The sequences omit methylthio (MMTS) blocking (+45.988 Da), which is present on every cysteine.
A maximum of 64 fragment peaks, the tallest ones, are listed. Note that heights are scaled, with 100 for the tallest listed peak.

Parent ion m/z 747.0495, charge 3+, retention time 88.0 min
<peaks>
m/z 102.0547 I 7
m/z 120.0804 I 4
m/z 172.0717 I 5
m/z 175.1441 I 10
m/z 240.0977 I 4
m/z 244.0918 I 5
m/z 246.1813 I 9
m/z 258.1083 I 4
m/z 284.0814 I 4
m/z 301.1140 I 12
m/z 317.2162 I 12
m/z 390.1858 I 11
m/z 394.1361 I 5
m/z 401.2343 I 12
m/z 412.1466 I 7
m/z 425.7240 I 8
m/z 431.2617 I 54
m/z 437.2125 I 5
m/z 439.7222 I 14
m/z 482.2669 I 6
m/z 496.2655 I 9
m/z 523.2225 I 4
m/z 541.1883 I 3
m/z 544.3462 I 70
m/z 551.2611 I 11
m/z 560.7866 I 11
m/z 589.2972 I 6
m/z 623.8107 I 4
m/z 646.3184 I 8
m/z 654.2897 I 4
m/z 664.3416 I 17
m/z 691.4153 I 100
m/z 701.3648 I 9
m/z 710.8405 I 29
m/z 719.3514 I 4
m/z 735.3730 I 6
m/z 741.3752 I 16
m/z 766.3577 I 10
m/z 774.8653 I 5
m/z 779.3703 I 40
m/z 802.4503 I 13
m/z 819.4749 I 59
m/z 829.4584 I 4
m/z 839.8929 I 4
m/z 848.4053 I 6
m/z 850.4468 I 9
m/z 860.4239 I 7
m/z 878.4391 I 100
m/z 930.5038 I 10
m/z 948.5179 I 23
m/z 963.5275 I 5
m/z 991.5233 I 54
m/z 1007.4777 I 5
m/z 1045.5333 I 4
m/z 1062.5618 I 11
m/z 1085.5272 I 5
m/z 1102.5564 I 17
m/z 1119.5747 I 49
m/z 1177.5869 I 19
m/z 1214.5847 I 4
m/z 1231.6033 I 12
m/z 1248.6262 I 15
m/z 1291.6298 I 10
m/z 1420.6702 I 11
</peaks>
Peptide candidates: unidentified
Measured neutral mass: 2238.127 Da

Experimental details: The digestion used trypsin. Tandem mass spectra were obtained on LTQ Orbitrap Elite.